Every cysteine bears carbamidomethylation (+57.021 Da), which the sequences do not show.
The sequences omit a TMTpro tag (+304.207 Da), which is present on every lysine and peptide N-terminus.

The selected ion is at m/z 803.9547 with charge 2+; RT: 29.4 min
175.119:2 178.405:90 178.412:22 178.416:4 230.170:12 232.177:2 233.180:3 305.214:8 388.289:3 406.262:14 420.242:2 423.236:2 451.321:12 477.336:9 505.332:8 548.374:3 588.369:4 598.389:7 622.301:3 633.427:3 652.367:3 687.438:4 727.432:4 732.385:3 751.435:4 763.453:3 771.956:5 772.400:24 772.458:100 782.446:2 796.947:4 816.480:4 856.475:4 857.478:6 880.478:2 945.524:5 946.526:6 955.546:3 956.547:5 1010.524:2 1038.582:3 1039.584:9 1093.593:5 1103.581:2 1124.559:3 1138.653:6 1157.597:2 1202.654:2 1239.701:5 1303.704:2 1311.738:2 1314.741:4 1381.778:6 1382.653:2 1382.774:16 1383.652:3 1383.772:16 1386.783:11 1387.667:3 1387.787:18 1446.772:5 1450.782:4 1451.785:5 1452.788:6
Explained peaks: y1 at 451.321, y2 at 598.389, y3 at 727.432, y4 at 856.475, y5 at 955.546, b1 at 406.262, b2 at 505.332, b3 at 652.367, b4 at 751.435, b5 at 880.478, y6-CH4SO at 1038.582, b3-CH4SO at 588.369, b4-CH4SO at 687.438, b5-CH4SO at 816.480, b6-CH4SO at 945.524, a2 at 477.336, prec-CH4SO 2+ at 771.956, intact tag at 305.214, b6-CH4SO isotope at 946.526
Best hit: TVM(ox)VEEFK - 90%
PTMs: oxidation on M3
Elemental formula: C60[13C]14H121N11[15N]4O21S
Calculated mass: 1605.8933 Da
Error: +0.9 ppm
Explained intensity: 20%
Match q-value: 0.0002
From protein: Poly(A) polymerase gamma (PAPOLG, Q9BWT3)
Position in protein: 334-341
Measured neutral mass: 1605.895 Da

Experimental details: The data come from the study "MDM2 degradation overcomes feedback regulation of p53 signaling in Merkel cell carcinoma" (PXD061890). The specimen is from Homo sapiens. Peptides were produced with trypsin as the protease. Instrument: Orbitrap Fusion Lumos; fragmentation: HCD.